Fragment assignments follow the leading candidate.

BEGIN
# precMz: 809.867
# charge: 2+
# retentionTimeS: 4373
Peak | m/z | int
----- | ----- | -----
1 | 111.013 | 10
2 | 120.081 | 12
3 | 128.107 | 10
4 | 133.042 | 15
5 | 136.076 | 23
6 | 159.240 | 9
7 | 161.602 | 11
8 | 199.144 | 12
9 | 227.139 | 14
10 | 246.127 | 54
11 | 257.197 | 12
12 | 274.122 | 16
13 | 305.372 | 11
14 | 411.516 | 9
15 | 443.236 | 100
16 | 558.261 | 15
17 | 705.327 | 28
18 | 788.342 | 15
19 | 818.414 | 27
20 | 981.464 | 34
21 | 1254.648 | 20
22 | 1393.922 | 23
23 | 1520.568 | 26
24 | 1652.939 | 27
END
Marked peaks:
443.236: y4
558.261: y5 +D
705.327: y6 +F
818.414: y7 +I
981.464: y8 +Y
274.122: b2 +C(+57.02)L
133.042: a1
246.127: a2
120.081: imm F
136.076: imm Y
Candidate peptides:
1. C(+57.02)LNSYYIFDPNGR (prob. 99%)
Modified residues: carbamidomethylation on C1 | Monoisotopic mass: 1617.7246 Da | Cleavages seen: 6 of 12 | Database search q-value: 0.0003 | Source protein: MIP05510p (CG12973, Q9VP43) | Organism: Drosophila melanogaster

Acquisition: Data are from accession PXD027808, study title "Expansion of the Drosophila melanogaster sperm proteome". Sample origin: Drosophila melanogaster. Proteolysis was carried out with trypsin. Spectrometer: Q Exactive.